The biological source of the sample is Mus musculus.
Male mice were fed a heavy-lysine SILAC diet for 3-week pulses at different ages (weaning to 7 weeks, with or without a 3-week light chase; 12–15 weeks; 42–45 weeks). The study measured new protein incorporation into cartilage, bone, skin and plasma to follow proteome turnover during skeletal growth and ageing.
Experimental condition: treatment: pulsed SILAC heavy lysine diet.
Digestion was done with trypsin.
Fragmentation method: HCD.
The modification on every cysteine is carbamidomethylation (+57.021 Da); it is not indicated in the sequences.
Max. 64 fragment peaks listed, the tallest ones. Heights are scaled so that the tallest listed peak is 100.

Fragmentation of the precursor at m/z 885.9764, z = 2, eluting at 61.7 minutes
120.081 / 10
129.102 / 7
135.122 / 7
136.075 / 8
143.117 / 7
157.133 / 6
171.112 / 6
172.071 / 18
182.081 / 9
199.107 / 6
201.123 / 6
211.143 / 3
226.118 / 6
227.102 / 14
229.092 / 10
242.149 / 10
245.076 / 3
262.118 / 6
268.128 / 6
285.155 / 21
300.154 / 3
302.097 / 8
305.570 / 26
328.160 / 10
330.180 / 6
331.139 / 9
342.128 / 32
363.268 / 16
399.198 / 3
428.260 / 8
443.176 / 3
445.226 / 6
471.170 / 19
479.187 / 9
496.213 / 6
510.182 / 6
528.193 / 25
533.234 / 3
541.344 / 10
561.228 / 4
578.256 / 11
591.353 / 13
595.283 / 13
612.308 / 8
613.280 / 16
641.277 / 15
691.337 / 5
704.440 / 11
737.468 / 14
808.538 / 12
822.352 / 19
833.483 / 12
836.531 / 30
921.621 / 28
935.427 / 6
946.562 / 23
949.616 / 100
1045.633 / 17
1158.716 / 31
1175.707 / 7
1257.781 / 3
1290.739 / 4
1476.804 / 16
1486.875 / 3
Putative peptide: ASLRIPVVLPEDEGIY (0.90)
Modifications: none
Error: -10.2 ppm
Bonds covered: 9 of 15
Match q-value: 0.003
Source protein: Titin (Ttn, A2ASS6)
Residues: 1349-1364
Observed mass: 1769.938 Da
Specificity: one end was not made by the enzyme
Residues the ladder does not order: A1-R4, P6-V7, P10-E11, E13-G14
Fragment ions: 136.075 immonium Y, 182.081 y1, 300.154 int(EGI), 302.097 int(DEG), 342.128 int(PED), 428.260 b4, 471.170 int(PEDE), 528.193 int(PEDEG), 541.344 b5, 641.277 int(PEDEGI), 737.468 b7, 808.538 a8, 822.352 y7, 836.531 b8, 921.621 a9, 935.427 y8, 949.616 b9, 1175.707 b11, 1290.739 b12, 1476.804 b14